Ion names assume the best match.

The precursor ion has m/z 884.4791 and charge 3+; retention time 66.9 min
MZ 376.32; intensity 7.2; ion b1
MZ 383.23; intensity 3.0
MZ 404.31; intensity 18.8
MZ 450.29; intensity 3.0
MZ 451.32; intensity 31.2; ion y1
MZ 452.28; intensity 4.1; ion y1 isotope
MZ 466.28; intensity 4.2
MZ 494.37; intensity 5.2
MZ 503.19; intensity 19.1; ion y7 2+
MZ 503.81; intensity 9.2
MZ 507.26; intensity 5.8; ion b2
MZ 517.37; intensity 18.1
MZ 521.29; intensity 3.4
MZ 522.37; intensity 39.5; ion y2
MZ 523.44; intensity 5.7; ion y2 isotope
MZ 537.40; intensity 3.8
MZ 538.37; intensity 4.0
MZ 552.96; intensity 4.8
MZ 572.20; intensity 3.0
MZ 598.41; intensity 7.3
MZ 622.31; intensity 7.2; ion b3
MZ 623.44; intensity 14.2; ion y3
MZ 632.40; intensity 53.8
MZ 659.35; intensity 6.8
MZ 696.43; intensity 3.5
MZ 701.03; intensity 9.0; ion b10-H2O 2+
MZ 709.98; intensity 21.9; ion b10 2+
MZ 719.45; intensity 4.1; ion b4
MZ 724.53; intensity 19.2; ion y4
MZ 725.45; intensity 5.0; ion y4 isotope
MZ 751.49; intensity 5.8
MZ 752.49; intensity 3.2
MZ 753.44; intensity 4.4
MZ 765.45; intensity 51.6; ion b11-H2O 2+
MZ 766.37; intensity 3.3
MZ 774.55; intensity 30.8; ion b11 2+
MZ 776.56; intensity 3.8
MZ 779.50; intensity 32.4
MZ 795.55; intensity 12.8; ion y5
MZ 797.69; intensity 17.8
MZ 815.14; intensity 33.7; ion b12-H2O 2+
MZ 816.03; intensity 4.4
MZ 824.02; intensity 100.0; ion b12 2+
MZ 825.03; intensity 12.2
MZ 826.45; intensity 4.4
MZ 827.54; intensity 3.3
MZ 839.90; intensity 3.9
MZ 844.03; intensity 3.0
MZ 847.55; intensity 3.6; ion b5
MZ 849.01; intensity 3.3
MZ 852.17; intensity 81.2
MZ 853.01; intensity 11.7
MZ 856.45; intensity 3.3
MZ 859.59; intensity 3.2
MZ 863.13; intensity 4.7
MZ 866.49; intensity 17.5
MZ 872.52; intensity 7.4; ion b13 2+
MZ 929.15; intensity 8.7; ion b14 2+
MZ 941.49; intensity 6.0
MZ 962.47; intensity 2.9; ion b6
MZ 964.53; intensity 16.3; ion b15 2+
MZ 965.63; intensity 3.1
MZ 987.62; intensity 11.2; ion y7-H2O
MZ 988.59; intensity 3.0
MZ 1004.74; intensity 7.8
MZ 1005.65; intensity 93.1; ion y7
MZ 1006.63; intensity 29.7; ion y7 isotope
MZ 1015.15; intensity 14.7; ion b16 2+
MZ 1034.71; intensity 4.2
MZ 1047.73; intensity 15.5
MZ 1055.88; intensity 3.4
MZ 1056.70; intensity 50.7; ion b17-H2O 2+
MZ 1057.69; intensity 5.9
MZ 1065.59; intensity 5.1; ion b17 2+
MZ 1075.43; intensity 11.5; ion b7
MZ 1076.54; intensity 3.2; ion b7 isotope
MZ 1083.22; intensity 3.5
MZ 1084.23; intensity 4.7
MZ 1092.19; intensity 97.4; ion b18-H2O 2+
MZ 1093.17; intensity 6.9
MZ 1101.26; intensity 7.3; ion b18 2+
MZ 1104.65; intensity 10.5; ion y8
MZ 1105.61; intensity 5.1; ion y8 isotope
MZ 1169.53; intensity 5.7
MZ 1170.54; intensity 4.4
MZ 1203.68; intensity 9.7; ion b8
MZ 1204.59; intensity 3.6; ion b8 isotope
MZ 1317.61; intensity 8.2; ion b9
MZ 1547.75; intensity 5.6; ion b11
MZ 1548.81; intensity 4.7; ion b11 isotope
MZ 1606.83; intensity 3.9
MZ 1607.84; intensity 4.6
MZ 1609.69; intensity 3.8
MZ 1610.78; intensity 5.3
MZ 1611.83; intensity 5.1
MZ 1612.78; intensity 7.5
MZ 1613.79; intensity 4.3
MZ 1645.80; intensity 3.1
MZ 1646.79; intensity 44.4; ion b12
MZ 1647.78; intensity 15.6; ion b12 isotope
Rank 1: [+304.2071]-AMDPQDLQNTEVPIATTAK[+304.2071]
Confidence in the match: secure
Monoisotopic mass: 2650.4133 Da
Mass error: +0.8 ppm
Protein match: Rab3 GTPase-activating protein non-catalytic subunit (RAB3GAP2, Q9H2M9)
Protein positions: 1341-1359
Taxon: Homo sapiens
Observed mass: 2650.415 Da
Order not shown by the fragments: none

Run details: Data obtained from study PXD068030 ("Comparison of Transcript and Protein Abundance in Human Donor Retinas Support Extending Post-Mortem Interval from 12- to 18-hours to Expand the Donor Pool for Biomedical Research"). Sample: Homo sapiens. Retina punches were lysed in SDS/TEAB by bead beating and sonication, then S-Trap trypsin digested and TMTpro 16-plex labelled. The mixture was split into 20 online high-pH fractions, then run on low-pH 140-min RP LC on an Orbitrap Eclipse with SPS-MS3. Experimental condition: material: retina (macular punch inferior to fovea); mixed in multiplex: post-mortem interval 12 h and 18 h, 7 donors; fraction: high pH fraction 23% acetonitrile. Proteins were subjected to digestion with trypsin. Instrument: Orbitrap Eclipse (fragmentation by CID). Fragment masses are of low resolution, good to about 0.5 m/z.